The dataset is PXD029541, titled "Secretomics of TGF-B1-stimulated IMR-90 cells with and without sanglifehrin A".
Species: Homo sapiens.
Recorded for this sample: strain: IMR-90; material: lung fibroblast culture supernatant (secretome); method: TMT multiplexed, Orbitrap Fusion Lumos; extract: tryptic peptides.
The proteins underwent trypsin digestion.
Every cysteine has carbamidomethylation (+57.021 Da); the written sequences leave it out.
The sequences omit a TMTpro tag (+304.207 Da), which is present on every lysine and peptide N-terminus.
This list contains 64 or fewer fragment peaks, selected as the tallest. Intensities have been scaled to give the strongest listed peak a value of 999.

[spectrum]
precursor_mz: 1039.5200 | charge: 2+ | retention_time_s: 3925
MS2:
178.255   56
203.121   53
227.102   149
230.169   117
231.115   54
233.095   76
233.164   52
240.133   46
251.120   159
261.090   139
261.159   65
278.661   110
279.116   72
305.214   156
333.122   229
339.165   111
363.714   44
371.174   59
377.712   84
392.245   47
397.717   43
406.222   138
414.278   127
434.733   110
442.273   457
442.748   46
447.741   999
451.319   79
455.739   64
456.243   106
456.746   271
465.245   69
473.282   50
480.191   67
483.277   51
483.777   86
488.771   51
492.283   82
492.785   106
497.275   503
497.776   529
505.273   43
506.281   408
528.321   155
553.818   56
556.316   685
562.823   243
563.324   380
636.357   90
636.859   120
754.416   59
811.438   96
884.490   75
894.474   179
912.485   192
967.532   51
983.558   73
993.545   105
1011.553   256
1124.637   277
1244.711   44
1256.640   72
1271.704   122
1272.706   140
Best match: HNPTGTVLFMGQVM(+15.99)EP - 55%; alternatively HNPTGTVLFM(+15.99)GQVMEP - 40%
From protein: Plasminogen activator inhibitor 1 (SERPINE1, P05121)
Residues: 387-402
Precursor neutral mass: 2077.025 Da
Explained peaks (top candidate):
y2-H2O: 227.10
intact tag: 305.21
a1: 414.28
b1: 442.27
int PTGTV: 456.24
a2: 528.32
b8-H2O^2+: 553.82
b2: 556.32
b8^2+: 562.82
b9^2+: 636.36
b9^2+ isotope: 636.86
b4: 754.42
b5: 811.44
a6: 884.49
b6-H2O: 894.47
b6: 912.49
a7: 983.56
b7-H2O: 993.55
b7: 1011.55
b8: 1124.64
b9: 1271.70
b9 isotope: 1272.71